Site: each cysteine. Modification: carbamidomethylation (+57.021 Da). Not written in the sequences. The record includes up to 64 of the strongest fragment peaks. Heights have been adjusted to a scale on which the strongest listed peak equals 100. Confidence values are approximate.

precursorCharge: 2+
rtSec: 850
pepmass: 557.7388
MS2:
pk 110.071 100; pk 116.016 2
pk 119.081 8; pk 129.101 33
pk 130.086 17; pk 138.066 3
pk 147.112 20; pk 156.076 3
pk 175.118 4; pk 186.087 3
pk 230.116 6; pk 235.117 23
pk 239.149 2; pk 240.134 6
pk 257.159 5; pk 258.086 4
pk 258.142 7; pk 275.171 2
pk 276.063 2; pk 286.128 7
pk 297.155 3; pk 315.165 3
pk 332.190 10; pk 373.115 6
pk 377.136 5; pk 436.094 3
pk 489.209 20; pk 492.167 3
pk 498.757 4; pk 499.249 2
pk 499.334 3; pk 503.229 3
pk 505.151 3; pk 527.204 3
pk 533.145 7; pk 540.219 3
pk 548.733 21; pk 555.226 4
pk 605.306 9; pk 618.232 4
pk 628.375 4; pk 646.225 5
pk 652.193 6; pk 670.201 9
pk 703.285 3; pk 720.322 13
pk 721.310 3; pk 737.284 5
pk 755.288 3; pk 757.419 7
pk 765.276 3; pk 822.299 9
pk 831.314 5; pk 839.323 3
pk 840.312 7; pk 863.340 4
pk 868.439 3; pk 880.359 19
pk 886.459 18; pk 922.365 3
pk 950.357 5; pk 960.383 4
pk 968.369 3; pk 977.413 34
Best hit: HPCDCLGQK
Est. probability: 0.99
PTMs: only the fixed ones
Matched intensity: 76%
Backbone bonds with an ion: 8 of 8
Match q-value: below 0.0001
Precursor neutral mass: 1113.463 Da
What each peak is:
  110.07 imm H
  129.10 y1-H2O
  130.09 y1-NH3
  147.11 y1
  186.09 GQ internal
  235.12 b2
  257.16 y2-H2O
  258.14 y2-NH3
  275.17 y2
  276.06 CD internal
  315.17 y3-NH3
  332.19 y3
  373.12 PCD internal
  377.14 b3-H2O
  436.09 CDC internal
  489.21 y8++
  492.17 b4-H2O
  533.15 PCDC internal
  548.73 precursor-H2O++
  605.31 y5
  646.23 PCDCL internal
  652.19 b5-H2O
  670.20 b5
  720.32 y6
  765.28 b6-H2O
  822.30 b7-H2O
  840.31 b7
  863.34 y7-NH3
  880.36 y7
  950.36 b8-H2O
  960.38 y8-NH3
  968.37 b8
  977.41 y8

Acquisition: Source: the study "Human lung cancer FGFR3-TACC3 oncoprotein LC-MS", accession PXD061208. Organism(s): Homo sapiens. Digested with trypsin. Acquired on Orbitrap Exploris 480 with HCD.